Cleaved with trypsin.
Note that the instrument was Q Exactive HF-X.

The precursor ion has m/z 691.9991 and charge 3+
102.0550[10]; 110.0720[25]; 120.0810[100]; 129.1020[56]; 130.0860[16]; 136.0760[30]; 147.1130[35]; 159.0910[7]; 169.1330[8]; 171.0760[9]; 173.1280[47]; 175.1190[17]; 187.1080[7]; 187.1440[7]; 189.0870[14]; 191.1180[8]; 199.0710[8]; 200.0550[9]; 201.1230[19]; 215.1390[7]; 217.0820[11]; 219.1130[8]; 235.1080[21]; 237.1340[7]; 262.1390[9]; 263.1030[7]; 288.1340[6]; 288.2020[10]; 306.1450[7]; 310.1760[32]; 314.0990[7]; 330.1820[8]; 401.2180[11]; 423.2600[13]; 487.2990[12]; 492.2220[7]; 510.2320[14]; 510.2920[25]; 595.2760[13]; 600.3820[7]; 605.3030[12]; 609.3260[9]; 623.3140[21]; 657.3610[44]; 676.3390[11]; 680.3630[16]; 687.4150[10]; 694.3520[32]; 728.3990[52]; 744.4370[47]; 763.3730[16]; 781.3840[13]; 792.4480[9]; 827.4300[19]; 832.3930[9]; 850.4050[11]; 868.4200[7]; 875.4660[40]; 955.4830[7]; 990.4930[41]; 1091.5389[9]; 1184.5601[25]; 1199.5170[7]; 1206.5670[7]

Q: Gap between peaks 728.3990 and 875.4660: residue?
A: The gap amounts to 147.0670; the matching residue is phenylalanine (F) at residue mass 147.0684.

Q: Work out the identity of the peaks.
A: 147.1130 -> y(1), 310.1760 -> y(2), 423.2600 -> y(3), 510.2920 -> y(4), 657.3610 -> y(5), 728.3990 -> y(6), 875.4660 -> y(7), 990.4930 -> y(8), 1091.5389 -> y(9), 1206.5670 -> y(10), 510.2320 -> b(5), 623.3140 -> b(6), 694.3520 -> b(7), 781.3840 -> b(8), 868.4200 -> b(9), 492.2220 -> b(10)++, 1199.5170 -> b(12), 129.1020 -> y(1)-H2O, 130.0860 -> y(1)-NH3, 595.2760 -> y(10)-NH3++, 605.3030 -> b(6)-H2O, 676.3390 -> b(7)-H2O, 763.3730 -> b(8)-H2O, 850.4050 -> b(9)-H2O, 187.1080 -> a(2), 173.1280 -> internal-SL-CO, 187.1440 -> internal-TL-CO, 189.0870 -> internal-N[+0.9840]T-CO, 191.1180 -> internal-FA-CO, 199.0710 -> internal-N[+0.9840]T-H2O, 201.1230 -> internal-SL, 215.1390 -> internal-TL, 217.0820 -> internal-N[+0.9840]T, 219.1130 -> internal-FA, 235.1080 -> internal-FS, 263.1030 -> internal-DF, 288.1340 -> internal-AFS-H2O, 306.1450 -> internal-AFS, 110.0720 -> imm H, 120.0810 -> imm F, 136.0760 -> imm Y

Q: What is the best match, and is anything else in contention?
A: VDGHTLASSN[+0.9840]TDFAFSLYK (prob. 90%)

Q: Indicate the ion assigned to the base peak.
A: m/z 120.0810 is identified as imm F, representing the immonium ion of phenylalanine.

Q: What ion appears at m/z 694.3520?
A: The annotation at m/z 694.3520 is b(7), which stands for the first 7 residues (VDGHTLA), charge 1+.

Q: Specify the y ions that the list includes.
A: y1, y2, y3, y4, y5, y6, y7, y8, y9 and y10.